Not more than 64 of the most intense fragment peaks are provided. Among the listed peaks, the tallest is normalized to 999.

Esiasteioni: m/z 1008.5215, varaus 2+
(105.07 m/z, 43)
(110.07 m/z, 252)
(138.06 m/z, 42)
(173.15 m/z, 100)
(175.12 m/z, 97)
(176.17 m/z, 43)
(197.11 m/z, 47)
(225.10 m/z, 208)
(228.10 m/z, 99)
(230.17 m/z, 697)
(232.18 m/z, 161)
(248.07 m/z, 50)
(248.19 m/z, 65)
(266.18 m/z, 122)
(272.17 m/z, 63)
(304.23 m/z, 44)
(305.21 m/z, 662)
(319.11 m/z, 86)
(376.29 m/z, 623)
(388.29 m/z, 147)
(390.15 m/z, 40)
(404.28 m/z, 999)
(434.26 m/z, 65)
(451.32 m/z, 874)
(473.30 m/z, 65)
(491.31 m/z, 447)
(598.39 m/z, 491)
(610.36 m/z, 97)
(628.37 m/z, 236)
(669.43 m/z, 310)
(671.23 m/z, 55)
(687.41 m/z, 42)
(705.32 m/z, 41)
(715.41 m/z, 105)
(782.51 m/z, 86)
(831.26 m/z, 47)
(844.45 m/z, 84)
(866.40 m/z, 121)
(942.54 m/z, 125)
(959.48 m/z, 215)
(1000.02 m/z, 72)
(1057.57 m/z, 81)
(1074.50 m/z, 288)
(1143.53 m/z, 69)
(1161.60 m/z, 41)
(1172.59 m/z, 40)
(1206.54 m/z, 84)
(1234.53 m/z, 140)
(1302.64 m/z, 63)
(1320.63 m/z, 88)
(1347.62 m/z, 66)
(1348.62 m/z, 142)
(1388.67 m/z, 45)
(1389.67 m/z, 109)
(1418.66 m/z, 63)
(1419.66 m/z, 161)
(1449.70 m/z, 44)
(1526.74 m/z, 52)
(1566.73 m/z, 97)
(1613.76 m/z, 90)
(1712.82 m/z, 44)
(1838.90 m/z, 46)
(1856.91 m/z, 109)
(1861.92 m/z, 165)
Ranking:
1) [+304.2071]-VSHSEDDC[+57.0215]LAFK[+304.2071]	99%
Modified residues: a TMTpro tag on the N-terminus, carbamidomethylation on C8 and a TMTpro tag on K12; Formula: C75[13C]14H140N18[15N]4O28S; Intensity explained: 65%; Source protein: Complement C3 (C3, P01024); Taxon: Homo sapiens; Stretches of unproven order: none
Identified fragments: 404.28: b1; 451.32: y1; 305.21: intact tag; 376.29: a1; 598.39: y2; 491.31: b2; 669.43: y3; 1074.50: b7; 110.07: immonium H; 628.37: b3; 959.48: b6; 225.10: internal-SH; 1234.53: b8; 942.54: y5; 715.41: b4; 610.36: b3-18; 782.51: y4; 844.45: b5; 1206.54: a8; 1057.57: y6; 1000.02: precursor-17^2+; 1347.62: b9; 473.30: b2-18; 1418.66: b10; 1388.67: y9; 687.41: a4; 1172.59: y7

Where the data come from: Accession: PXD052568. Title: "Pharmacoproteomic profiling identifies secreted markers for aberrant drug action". Material from Homo sapiens was analysed. The study profiled the effects of 46 drugs and 8 tool compounds with different levels of liver-injury concern on the secretome of HepaRG hepatocyte-like cells, using TMT-based proteomics. Intracellular thermal proteome profiling was used to link dysregulated mechanisms to extracellular markers. Sample conditions: strain: HepaRG. Peptides were produced with trypsin as the protease.